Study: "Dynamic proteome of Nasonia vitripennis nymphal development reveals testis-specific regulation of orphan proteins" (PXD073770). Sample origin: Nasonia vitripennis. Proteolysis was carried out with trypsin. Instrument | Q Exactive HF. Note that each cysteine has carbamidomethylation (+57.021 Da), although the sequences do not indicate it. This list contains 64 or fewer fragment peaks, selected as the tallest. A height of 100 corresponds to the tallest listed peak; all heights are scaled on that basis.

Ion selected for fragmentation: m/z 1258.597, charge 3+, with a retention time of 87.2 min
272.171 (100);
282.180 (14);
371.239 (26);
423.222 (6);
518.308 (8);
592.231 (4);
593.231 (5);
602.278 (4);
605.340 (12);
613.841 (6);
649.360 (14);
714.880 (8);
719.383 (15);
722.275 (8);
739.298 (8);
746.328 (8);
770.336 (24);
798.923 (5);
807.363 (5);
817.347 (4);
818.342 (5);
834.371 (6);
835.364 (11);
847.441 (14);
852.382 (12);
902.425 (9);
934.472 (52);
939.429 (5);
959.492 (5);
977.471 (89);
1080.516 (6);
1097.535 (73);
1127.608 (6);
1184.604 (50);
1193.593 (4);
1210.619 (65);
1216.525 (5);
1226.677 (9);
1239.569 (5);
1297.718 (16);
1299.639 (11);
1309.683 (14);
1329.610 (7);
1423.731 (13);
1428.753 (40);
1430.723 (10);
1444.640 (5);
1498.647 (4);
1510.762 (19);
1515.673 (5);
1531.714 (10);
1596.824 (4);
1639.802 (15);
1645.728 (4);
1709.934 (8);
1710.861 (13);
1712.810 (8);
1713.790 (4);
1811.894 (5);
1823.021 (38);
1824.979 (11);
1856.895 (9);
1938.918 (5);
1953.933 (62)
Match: FSFNNEISYNLDAFGVGSTAESNVIYSQNSFVPR [0.99]
Elemental formula: C169H245N43O56
Theoretical neutral mass: 3772.7645 Da
Matched intensity: 50%
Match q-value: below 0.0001
From protein: Apolipophorins (100120378, A0A7M7G5E8)
Position in protein: 609-642
Peak identities: [(272.17, "y(2)"), (371.24, "y(3)"), (518.31, "y(4)"), (605.34, "y(5)"), (719.38, "y(6)"), (847.44, "y(7)"), (934.47, "y(8)"), (1097.54, "y(9)"), (1210.62, "y(10)"), (1309.68, "y(11)"), (1423.73, "y(12)"), (1510.76, "y(13)"), (1639.80, "y(14)"), (1811.89, "y(16)"), (739.30, "b(6)"), (852.38, "b(7)"), (1216.53, "b(10)"), (1329.61, "b(11)"), (1444.64, "b(12)"), (1515.67, "b(13)"), (1080.52, "y(9)-NH3"), (1193.59, "y(10)-NH3"), (1938.92, "y(18)-NH3"), (593.23, "b(5)-NH3"), (722.28, "b(6)-NH3"), (834.37, "b(7)-H2O"), (835.36, "b(7)-NH3"), (1498.65, "b(13)-NH3"), (1645.73, "b(14)-NH3")]